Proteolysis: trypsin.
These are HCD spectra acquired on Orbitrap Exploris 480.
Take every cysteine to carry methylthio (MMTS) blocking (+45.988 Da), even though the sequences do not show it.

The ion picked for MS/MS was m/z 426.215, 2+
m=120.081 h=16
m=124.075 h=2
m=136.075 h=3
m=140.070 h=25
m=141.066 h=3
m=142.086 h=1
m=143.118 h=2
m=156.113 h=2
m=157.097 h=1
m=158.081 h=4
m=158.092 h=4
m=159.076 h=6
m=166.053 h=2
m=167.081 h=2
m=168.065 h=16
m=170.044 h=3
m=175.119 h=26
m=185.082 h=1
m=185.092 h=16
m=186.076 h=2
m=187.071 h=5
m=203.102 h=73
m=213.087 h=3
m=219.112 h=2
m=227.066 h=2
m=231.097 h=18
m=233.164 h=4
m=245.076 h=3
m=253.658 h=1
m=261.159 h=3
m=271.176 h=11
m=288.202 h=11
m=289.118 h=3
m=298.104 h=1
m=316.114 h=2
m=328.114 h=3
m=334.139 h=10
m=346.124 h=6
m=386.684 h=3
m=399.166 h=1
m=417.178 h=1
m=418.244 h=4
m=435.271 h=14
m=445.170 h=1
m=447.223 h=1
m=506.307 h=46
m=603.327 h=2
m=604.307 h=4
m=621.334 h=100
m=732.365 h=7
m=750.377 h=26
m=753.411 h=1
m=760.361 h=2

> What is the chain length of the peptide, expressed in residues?
Number of residues: 7.

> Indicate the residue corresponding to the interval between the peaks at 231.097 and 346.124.
Gap of 115.027 observed, consistent with residue mass 115.027 for aspartate (D).

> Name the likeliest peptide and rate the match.
TEDAFIR
Confidence: 0.99

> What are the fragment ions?
120.081 immonium F, 158.092 y_1-NH3, 159.076 internal DA-CO, 175.119 y_1, 187.071 internal DA, 203.102 a_2, 213.087 b_2-H2O, 219.112 internal AF, 227.066 internal ED-H2O, 231.097 b_2, 233.164 internal FI-CO, 245.076 internal ED, 253.658 y_4(2+), 261.159 internal FI, 271.176 y_2-NH3, 288.202 y_2, 298.104 internal EDA-H2O, 316.114 internal EDA, 328.114 b_3-H2O, 334.139 internal DAF, 346.124 b_3, 418.244 y_3-NH3, 435.271 y_3, 447.223 internal DAFI, 506.307 y_4, 603.327 y_5-H2O, 604.307 y_5-NH3, 621.334 y_5, 732.365 y_6-H2O, 750.377 y_6

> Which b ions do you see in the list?
b2 and b3.

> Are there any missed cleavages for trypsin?
None present.